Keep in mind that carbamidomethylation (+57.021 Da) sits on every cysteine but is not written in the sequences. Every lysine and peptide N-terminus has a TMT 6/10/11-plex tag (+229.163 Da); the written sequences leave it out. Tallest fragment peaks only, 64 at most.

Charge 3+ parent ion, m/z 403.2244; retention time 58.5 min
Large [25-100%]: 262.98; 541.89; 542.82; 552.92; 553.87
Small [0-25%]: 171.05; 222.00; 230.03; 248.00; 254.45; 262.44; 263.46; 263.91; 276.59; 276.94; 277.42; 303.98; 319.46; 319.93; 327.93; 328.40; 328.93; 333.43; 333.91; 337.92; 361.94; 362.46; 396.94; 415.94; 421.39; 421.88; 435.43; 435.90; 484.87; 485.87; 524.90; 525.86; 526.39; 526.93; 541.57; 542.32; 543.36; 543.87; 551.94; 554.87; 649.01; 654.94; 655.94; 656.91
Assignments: y2 (337.92), y3 (484.87), y4 (541.89), y5 (654.94), y5++ (327.93), b1 (415.94), b2 (552.92), b2++ (276.94), b3++ (333.43), b4++ (361.94), y3 13C (485.87), b2 13C (553.87), y5 13C (655.94)
Best match: WHLGFYR
Certainty: 0.85
Calculated monoisotopic mass: 1206.6501 Da; Intensity explained: 66%; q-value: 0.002; Observed mass: 1206.651 Da; Residues whose order the peaks leave open: Y6-R7

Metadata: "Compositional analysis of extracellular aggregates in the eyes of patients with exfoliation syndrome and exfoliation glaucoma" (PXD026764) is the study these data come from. The material is from Homo sapiens. Proteins were subjected to digestion with trypsin. Fragmentation was carried out by CID, with Orbitrap Fusion as the instrument. Fragment masses are of low resolution, good to about 0.5 m/z.